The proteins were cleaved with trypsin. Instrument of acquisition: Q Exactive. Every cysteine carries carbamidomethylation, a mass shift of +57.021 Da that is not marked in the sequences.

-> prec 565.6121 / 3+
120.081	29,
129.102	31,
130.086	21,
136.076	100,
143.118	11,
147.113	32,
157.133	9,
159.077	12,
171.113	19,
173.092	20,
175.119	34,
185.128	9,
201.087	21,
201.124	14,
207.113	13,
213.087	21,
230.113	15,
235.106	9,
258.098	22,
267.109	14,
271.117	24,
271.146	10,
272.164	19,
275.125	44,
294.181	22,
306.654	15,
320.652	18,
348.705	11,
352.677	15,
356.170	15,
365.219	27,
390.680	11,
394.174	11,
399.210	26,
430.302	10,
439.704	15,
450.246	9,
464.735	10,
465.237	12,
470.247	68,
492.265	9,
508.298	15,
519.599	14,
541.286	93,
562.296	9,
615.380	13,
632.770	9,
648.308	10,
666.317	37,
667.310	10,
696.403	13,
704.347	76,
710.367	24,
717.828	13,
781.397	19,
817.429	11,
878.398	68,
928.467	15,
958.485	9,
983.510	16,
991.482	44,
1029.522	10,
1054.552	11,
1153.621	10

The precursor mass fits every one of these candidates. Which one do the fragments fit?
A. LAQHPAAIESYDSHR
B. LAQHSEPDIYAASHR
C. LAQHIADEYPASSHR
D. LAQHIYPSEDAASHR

(B)
The counts of b and y ions that match are 4 for A, 14 for B, 4 for C and 7 for D.

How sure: 99%
Assignments: immonium Y (136.076); a2 (157.133); AS internal (159.077); y1 (175.119); b2 (185.128); YA-CO internal (207.113); PD internal (213.087); AAS internal (230.113); YA internal (235.106); y5++ (271.146); y6++ (352.677); y3 (399.210); b8++ (439.704); b4 (450.246); y4 (470.247); y5 (541.286); b6-H2O (648.308); b6 (666.317); y6 (704.347); y7 (817.429); b8 (878.398); b9 (991.482)